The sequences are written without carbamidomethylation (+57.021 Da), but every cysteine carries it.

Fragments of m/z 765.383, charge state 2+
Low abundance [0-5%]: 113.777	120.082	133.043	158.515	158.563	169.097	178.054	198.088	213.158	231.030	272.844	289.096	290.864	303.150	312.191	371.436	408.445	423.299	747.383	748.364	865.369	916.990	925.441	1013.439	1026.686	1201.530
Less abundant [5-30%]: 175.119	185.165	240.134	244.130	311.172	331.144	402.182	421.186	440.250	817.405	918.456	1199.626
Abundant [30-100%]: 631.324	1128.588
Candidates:
1. IGCAPITWPIGCGK	probable
Mods: only the fixed ones
Elemental formula: C68H108N18O18S2
Theoretical neutral mass: 1528.7530 Da
Intensity explained: 62%
Cleavages seen: 6 of 13
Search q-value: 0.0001
Protein: Peptide chain release factor 3 (prfC, P0A7I6)
Stretches of unproven order: I1-C3, P5-I6, P9-I10, G11-K14
Annotation: 421.186 is y4; 631.324 is y6; 817.405 is y7; 918.456 is y8; 1128.588 is y10; 1199.626 is y11; 331.144 is b3; 402.182 is b4; 303.150 is a3; 169.097 is AP internal; 289.096 is GCA internal; 312.191 is PIT internal; 133.043 is C(cam) immonium

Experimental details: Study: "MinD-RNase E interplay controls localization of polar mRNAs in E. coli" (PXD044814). The sample analysed here came from Escherichia coli. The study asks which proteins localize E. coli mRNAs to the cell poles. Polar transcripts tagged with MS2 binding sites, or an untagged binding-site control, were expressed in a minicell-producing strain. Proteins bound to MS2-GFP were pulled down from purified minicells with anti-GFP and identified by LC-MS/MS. The sample: strain: chi1488 (minicell-producing); material: minicells (cell poles); extract: anti-GFP pull-down of MS2-GFP-bound RNA, on-bead tryptic digest. The protease used was trypsin. Measured on Q Exactive Plus. Fragment peaks have been charge-reduced to 1+ wherever their charge could be determined.